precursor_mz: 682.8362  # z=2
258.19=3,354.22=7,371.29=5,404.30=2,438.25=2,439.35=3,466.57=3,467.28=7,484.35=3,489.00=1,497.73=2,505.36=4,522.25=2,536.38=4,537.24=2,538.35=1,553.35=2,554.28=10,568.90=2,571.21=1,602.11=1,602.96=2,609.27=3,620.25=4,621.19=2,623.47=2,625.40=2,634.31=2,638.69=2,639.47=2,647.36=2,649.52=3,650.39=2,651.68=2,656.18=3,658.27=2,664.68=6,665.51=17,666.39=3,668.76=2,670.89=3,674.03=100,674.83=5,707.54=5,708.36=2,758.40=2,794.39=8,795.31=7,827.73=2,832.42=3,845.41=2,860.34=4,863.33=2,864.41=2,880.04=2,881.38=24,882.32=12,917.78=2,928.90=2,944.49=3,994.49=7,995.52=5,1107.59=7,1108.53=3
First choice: QELLSSSDTQTR 0.99
Modifications: none | Elemental formula: C54H93N17O24 | Share of listed intensity explained: 64% | Bonds covered: 8 of 11 | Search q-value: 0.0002 | Observed mass: 1363.658 Da
Peak annotations: 371.29: b3, 404.30: y3, 467.28: b4-17, 484.35: b4, 505.36: y4, 553.35: b5-18, 554.28: b5-17 or y10^2, 620.25: y5, 621.19: y5+i, 658.27: b6, 674.03: prec-18^2, 794.39: y7, 832.42: a8, 860.34: b8, 863.33: y8-18, 881.38: y8, 882.32: y8+i, 944.49: b9-17, 994.49: y9, 995.52: y9+i, 1107.59: y10, 1108.53: y10+i

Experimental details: Species in the dataset: Bathymodiolus thermophilus and Bathymodiolus azoricus. Sample conditions: material: gill tissue. enzyme=trypsin. Fragment m/z values are accurate only to about 0.5.